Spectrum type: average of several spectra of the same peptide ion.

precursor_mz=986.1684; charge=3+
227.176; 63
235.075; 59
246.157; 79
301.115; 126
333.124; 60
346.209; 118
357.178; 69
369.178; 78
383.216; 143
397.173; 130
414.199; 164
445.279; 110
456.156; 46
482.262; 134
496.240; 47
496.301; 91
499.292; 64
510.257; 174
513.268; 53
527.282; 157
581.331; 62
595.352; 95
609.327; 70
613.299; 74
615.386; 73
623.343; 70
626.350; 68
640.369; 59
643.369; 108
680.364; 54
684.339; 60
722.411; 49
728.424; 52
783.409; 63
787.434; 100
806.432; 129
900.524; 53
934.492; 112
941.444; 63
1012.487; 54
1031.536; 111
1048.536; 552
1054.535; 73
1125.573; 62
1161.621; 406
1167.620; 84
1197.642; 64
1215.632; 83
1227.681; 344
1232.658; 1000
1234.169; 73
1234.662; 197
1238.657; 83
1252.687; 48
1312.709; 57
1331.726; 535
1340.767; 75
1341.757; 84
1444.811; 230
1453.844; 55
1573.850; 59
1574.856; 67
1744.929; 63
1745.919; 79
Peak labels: b3 333.124; y3 346.209; y4 445.279; y6 615.386; y8 787.434; y9 900.524; y12 1227.681; y27(2+) 1312.709; y13 1340.767; y13 isotope 1341.757; y14 1453.844
First choice: GQM(ox)SAAGF(deam)TLAGADHAIIPVMLGDAVVAQK (prob. 0.90)
Modifications: oxidation on M3 and deamidation on F8
Backbone bonds with an ion: 9 of 29

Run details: The sample derives from Escherichia coli. Spectra were acquired by HCD fragmentation.